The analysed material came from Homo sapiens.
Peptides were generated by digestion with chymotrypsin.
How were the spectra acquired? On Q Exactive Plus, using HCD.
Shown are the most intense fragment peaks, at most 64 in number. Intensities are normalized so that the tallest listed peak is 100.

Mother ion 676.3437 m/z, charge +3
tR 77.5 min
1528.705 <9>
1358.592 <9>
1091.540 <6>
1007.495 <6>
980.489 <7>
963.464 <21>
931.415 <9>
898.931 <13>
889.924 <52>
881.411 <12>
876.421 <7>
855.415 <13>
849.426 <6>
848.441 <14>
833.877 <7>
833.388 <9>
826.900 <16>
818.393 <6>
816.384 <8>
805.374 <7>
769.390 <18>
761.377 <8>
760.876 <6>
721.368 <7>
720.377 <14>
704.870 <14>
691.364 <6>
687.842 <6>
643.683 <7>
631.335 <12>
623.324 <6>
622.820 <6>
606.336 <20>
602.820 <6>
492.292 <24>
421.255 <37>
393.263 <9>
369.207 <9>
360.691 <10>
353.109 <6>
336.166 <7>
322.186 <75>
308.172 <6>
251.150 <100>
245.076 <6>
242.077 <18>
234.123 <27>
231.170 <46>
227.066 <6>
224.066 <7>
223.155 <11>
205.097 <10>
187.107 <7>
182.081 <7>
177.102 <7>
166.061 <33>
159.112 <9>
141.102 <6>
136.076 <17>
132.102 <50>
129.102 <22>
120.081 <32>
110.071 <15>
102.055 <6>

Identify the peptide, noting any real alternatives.
1. IHAVANNQDKLGFEDGSVL - confident, 99%

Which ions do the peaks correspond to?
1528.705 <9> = none
1358.592 <9> = none
1091.540 <6> = none
1007.495 <6> = none
980.489 <7> = none
963.464 <21> = b(9)
931.415 <9> = none
898.931 <13> = b(17)²⁺
889.924 <52> = b(17)-H2O²⁺
881.411 <12> = none
876.421 <7> = none
855.415 <13> = b(16)²⁺
849.426 <6> = none
848.441 <14> = b(8)
833.877 <7> = none
833.388 <9> = none
826.900 <16> = b(15)²⁺
818.393 <6> = b(15)-NH3²⁺
816.384 <8> = none
805.374 <7> = y(8)-H2O
769.390 <18> = b(14)²⁺
761.377 <8> = b(14)-NH3²⁺ M+1
760.876 <6> = b(14)-NH3²⁺
721.368 <7> = none
720.377 <14> = b(7)
704.870 <14> = b(13)²⁺
691.364 <6> = none
687.842 <6> = none
643.683 <7> = none
631.335 <12> = b(12)²⁺
623.324 <6> = b(12)-NH3²⁺ M+1
622.820 <6> = b(12)-NH3²⁺
606.336 <20> = b(6)
602.820 <6> = b(11)²⁺
492.292 <24> = b(5)
421.255 <37> = b(4)
393.263 <9> = a(4)
369.207 <9> = none
360.691 <10> = b(7)²⁺
353.109 <6> = none
336.166 <7> = none
322.186 <75> = b(3)
308.172 <6> = int(HAV)
251.150 <100> = b(2)
245.076 <6> = int(ED)
242.077 <18> = none
234.123 <27> = none
231.170 <46> = y(2)
227.066 <6> = int(ED-H2O)
224.066 <7> = none
223.155 <11> = a(2)
205.097 <10> = int(GF)
187.107 <7> = int(SV)
182.081 <7> = none
177.102 <7> = int(GF-CO)
166.061 <33> = none
159.112 <9> = int(SV-CO)
141.102 <6> = none
136.076 <17> = none
132.102 <50> = y(1)
129.102 <22> = none
120.081 <32> = imm. F
110.071 <15> = imm. H
102.055 <6> = imm. E

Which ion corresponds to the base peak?
You are looking at b(2) at m/z 251.150, which corresponds to the first 2 residues (IH), charge 1+.

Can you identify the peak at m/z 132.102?
The ion observed at m/z 132.102 is y(1). It represents the last residue (L), charge 1+.

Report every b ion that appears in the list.
b2, b3, b4, b5, b6, b7, b8, b9, b11, b12, b13, b14, b15, b16 and b17.